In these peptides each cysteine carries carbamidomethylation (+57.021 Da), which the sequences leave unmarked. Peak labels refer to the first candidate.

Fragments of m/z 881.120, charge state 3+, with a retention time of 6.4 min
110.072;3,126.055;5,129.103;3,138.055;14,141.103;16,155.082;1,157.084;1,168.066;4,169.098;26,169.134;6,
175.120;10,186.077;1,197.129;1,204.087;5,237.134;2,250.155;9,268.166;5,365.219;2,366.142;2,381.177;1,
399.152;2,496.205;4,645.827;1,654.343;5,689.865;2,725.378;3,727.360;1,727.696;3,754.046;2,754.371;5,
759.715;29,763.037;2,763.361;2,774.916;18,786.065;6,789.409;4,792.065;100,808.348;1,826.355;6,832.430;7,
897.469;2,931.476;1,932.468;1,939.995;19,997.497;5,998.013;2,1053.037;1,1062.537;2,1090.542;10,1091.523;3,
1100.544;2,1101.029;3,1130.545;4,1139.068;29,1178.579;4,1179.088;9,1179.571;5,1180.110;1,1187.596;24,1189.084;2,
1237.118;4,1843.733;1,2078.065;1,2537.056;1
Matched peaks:
792.065 y22+++
1139.068 y21++
169.098 b2
1187.596 y22++
939.995 y17++
774.916 y14++
141.103 a2
175.120 y1
1090.542 y20++
250.155 b3-H2O
1179.088 y22-NH3++
832.430 y15++
169.134 PV-CO internal
997.497 y18++
268.166 b3
654.343 y11++
496.205 PPGED internal
1237.118 y23++
1178.579 y22-H2O++
1130.545 y21-NH3++
789.409 y7
725.378 y13++
110.072 imm(H)
399.152 PGED internal
365.219 b4
689.865 y12++
763.361 b8
645.827 y11-NH3++
1053.037 y19-H2O++
931.476 y17-NH3++
155.082 PG internal
197.129 PV internal
381.177 PPGE internal
Sequences that fit: {"APVPPGEDSKDVAAPHRQPLTSSER": "99%"}
Modifications: none; Matched intensity: 74%; Stretches of unproven order: A1-P2, G6-E7, S9-K10, P15-Q18, P19-E24

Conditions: Sample organism: Homo sapiens. Fragmentation: HCD.